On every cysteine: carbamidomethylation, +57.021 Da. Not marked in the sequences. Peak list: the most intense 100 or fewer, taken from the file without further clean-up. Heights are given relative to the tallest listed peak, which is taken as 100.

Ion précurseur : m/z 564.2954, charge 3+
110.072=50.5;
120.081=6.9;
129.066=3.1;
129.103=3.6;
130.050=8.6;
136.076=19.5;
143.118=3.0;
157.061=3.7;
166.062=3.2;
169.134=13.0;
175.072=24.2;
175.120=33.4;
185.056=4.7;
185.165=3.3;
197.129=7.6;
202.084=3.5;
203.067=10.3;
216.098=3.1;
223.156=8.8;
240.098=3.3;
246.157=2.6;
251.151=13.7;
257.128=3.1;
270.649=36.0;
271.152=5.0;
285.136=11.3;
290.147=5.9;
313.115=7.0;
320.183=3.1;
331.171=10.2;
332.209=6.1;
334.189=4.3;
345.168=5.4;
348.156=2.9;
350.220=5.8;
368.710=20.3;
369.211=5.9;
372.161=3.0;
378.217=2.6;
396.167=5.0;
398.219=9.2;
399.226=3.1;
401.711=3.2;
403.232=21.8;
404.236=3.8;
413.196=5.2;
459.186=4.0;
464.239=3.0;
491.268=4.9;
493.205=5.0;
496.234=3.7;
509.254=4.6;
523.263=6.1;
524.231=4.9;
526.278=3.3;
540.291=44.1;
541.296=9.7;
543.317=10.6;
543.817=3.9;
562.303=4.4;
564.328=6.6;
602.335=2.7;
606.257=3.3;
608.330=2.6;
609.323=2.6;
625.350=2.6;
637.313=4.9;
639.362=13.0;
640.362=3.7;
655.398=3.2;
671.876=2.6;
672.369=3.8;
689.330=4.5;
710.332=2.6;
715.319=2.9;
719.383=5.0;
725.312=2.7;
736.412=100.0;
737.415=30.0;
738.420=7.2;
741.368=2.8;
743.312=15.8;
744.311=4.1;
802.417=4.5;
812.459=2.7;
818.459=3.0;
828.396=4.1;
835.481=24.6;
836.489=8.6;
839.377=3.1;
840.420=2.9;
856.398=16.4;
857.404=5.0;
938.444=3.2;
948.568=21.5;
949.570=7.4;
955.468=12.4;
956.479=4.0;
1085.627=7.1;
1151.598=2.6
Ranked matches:
#1 DSQQFHLVPVHLDR (confidence 99%)
Modified residues: none
Bond coverage: 11 of 13
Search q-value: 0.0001
Protein: Ribonuclease 7 (RNASE7, Q9H1E1)
Position in protein: 141-154
Taxon: Homo sapiens
Measured neutral mass: 1689.864 Da
Fragment assignments: y1 +R (175.120) | y2 +D (290.147) | y3 +L (403.232) | y4 +H (540.291) | y4++ (270.649) | y5 +V (639.362) | y5++ (320.183) | y6 +P (736.412) | y6++ (368.710) | y7 +V (835.481) | y8 +L (948.568) | y9 +H (1085.627) | y9++ (543.317) | b2 +DS (203.067) | b4 +QQ (459.186) | b5 +F (606.257) | b6 +H (743.312) | b6++ (372.161) | b7 +L (856.398) | b8 +V (955.468) | b10 +PV (1151.598) | y4-NH3 (523.263) | y6-NH3 (719.383) | y7-NH3 (818.459) | y11-H2O++ (671.876) | y11-NH3++ (672.369) | b2-H2O (185.056) | b3-H2O (313.115) | b7-NH3 (839.377) | b8-NH3 (938.444) | a2 (175.072) | a6 (715.319) | int VP-CO (169.134) | int VP (197.129) | int SQ (216.098) | int HL-CO (223.156) | int HL (251.151) | int QQ (257.128) | int FH (285.136) | int PVH (334.189) | int HLV (350.220) | int FHL (398.219) | int QFH (413.196) | int QFHL (526.278) | int PVHLD (562.303) | imm(H) (110.072) | imm(F) (120.081) | y4++ 13C (271.152) | y6++ 13C (369.211) | int FHL 13C (399.226) | y3 13C (404.236) | y4 13C (541.296) | y9++ 13C (543.817) | y5 13C (640.362) | y6 13C (737.415) | y6 13C2 (738.420) | b6 13C (744.311) | y7 13C (836.489) | b7 13C (857.404) | y8 13C (949.570) | b8 13C (956.479)

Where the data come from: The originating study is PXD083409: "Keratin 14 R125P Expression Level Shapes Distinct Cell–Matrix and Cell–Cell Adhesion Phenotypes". Sample origin: Homo sapiens. Conditions of this sample: material: integrin adhesion complexes from keratinocytes; time: 72 h culture; extract: DTBP-crosslinked integrin adhesion complex isolation, in-gel trypsin digestion. Enzyme used for proteolysis: trypsin. The instrument in this experiment was Q Exactive HF.